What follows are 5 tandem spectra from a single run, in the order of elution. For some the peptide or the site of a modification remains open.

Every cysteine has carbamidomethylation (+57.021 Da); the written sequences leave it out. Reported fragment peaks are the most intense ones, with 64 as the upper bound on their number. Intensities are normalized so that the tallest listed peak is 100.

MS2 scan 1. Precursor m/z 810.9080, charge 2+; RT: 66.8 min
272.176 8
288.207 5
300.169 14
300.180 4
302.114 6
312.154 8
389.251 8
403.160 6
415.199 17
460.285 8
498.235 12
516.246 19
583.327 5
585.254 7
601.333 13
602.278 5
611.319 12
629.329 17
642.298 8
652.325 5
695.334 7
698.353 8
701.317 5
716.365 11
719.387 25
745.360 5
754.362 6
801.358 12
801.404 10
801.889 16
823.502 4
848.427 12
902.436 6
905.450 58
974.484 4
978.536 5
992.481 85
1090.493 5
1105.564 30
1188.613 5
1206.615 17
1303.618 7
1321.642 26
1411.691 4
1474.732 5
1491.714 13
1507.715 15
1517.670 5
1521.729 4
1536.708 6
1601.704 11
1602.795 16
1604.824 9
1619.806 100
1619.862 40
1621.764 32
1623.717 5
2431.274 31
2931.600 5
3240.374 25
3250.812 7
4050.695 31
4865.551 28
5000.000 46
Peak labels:
  272.176 a2+
  288.207 y2+
  300.169 b2+
  302.114 int(WD)
  389.251 y3+
  403.160 int(WDT)
  415.199 b3+
  460.285 y4+
  498.235 b4-H2O+
  516.246 b4+
  601.333 a5+
  611.319 b5-H2O+
  629.329 b5+
  652.325 y12-H2O++
  698.353 b6-H2O+
  716.365 b6+
  719.387 y6+
  745.360 y13-H2O++
  754.362 y13++
  848.427 y7+
  902.436 b8+
  905.450 y8+
  974.484 y9-H2O+
  992.481 y9+
  1105.564 y10+
  1188.613 y11-H2O+
  1206.615 y11+
  1303.618 y12-H2O+
  1321.642 y12+
  1507.715 y13+
ID: LWDTLSGECVATLR, confident, 99%
Bonds covered: 11 of 13

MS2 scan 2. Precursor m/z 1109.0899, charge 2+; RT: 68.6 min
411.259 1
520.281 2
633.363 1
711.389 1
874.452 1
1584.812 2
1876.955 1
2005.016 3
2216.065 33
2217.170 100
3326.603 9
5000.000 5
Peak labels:
  520.281 y4+
  633.363 y5+
  1584.812 b14+
  1876.955 y16+
  2005.016 y17+
  2217.170 precursor+
ID: LVQTTNIEKEEEAVIIEMK, possible, 60%; or something else, possible, 40%

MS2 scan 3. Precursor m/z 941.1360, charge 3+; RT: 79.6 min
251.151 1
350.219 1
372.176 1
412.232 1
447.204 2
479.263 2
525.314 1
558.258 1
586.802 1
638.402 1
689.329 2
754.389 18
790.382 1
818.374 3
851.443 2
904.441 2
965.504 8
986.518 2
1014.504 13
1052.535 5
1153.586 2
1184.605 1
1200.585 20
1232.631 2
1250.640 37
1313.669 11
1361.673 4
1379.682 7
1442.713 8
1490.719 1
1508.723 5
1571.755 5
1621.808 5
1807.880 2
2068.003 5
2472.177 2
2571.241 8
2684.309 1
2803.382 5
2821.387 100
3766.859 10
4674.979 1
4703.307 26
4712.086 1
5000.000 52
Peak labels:
  251.151 b2+
  350.219 b3+
  372.176 int(IEE)
  412.232 y4+
  447.204 int(PYW)
  479.263 b4+
  525.314 y5+
  558.258 int(WIEE)
  638.402 y6+
  689.329 int(PYWIE)
  754.389 b6+
  818.374 int(PYWIEE)
  851.443 b7+
  904.441 y16++
  965.504 y9+
  1014.504 b8+
  1052.535 y10+
  1153.586 y11+
  1200.585 b9+
  1232.631 y12-H2O+
  1250.640 y12+
  1313.669 b10+
  1361.673 y13-H2O+
  1379.682 y13+
  1442.713 b11+
  1490.719 y14-H2O+
  1508.723 y14+
  1571.755 b12+
  1621.808 y15+
  1807.880 y16+
  2068.003 y18+
  2472.177 y21+
  2571.241 y22+
  2684.309 y23+
  2821.387 precursor+
ID: HLVEFQPYWIEEPTSPDDILGHAK, confident, 99%
Bonds covered: 17 of 23

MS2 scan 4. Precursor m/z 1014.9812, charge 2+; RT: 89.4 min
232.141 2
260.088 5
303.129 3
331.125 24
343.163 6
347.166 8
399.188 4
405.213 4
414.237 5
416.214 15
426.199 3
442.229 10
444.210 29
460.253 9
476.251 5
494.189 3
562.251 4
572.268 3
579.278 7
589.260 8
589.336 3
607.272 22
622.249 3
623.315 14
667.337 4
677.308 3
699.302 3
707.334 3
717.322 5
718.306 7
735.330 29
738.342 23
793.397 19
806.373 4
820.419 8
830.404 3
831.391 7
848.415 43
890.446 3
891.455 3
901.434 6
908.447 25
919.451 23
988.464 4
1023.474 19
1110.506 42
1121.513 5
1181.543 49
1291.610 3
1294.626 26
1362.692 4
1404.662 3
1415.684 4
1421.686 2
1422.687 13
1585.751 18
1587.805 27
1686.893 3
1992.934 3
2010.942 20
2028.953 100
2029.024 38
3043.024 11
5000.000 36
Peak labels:
  232.141 y2+
  260.088 b3+
  303.129 a4+
  331.125 b4+
  347.166 y3+
  405.213 int(IYQ)
  416.214 a5+
  426.199 b5-H2O+
  444.210 b5+
  460.253 y4+
  476.251 int(AIYQ)
  579.278 a6+
  589.260 b6-H2O+
  607.272 b6+
  623.315 y5+
  707.334 a7+
  717.322 b7-H2O+
  718.306 b7-NH3+
  735.330 b7+
  738.342 y6+
  820.419 a8+
  830.404 b8-H2O+
  831.391 b8-NH3+
  848.415 b8+
  891.455 a9+
  901.434 b9-H2O+
  908.447 y8+
  919.451 b9+
  1023.474 y9+
  1110.506 y10+
  1121.513 b11+
  1181.543 y11+
  1291.610 b13+
  1294.626 y12+
  1422.687 y13+
  1585.751 y14+
  2028.953 precursor+
ID: SGDAIYQLASDGIDYLDGR, confident, 99%
Bonds covered: 14 of 18

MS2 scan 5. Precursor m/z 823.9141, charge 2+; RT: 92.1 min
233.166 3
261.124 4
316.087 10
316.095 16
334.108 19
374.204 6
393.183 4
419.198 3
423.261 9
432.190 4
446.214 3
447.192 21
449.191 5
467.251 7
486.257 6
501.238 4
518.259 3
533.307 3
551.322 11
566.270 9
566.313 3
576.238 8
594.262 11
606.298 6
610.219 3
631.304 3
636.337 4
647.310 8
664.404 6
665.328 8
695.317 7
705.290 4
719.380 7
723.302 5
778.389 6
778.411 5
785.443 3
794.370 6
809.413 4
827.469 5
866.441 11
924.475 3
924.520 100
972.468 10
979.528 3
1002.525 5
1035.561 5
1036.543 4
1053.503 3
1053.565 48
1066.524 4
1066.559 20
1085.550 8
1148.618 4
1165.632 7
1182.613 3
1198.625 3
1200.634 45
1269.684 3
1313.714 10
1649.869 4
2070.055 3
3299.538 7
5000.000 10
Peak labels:
  261.124 int(PY)
  316.095 b3-H2O+
  334.108 b3+
  419.198 a4+
  423.261 y3+
  447.192 b4+
  533.307 y4-H2O+
  551.322 y4+
  566.270 a5+
  594.262 b5+
  664.404 y5+
  665.328 int(PYLQY)
  705.290 b6-H2O+
  723.302 b6+
  778.411 int(PYLQYL)
  827.469 y6+
  924.520 y7+
  1035.561 y8-H2O+
  1036.543 y8-NH3+
  1053.565 y8+
  1182.613 y9-H2O+
  1200.634 y9+
  1313.714 y10+
ID: DSMLFEPYLQYLK, confident, 99%
Bonds covered: 8 of 12

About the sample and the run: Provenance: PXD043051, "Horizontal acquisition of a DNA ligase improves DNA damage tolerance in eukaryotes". The sample was prepared from Adineta vaga. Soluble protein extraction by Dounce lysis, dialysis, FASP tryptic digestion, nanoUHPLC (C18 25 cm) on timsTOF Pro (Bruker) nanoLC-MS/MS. The protein sample was treated with trypsin for digestion. The spectra were recorded on timsTOF Pro.